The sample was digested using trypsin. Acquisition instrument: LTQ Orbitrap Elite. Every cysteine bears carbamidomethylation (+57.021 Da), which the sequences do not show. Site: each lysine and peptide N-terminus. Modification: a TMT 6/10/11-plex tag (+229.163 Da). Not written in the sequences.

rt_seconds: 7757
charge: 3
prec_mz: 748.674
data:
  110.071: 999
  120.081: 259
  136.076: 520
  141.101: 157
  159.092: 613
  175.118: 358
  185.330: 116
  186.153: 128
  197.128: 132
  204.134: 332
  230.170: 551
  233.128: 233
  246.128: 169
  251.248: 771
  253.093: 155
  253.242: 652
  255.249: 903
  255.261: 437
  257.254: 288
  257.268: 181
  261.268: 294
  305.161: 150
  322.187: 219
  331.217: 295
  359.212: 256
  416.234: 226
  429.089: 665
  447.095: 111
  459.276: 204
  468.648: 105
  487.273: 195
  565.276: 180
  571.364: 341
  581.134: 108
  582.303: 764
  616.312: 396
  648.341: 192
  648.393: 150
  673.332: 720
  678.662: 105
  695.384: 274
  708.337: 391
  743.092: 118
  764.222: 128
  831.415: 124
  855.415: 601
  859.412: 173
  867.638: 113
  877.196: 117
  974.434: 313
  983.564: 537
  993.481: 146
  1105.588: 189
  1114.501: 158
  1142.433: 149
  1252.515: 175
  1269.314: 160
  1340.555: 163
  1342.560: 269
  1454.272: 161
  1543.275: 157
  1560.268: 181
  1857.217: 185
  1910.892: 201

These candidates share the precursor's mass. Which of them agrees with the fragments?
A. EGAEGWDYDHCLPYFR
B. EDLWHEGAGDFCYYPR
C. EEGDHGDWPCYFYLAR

Best fit: A
Tally of matched b and y ions: 13 for A, 2 for B and 2 for C.

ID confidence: 0.99
Matched peaks: 175.118 -> y1, 322.187 -> y2, 582.303 -> y4, 695.384 -> y5, 855.415 -> y6, 359.212 -> b1, 416.234 -> b2, 487.273 -> b3, 616.312 -> b4, 673.332 -> b5, 859.412 -> b6, 974.434 -> b7, 1252.515 -> b9, 305.161 -> y2-17, 565.276 -> y4-17, 331.217 -> a1, 459.276 -> a3, 831.415 -> a6, 253.093 -> int. DH, 110.071 -> H immonium, 120.081 -> F immonium, 136.076 -> Y immonium, 159.092 -> W immonium, 230.170 -> cleaved tag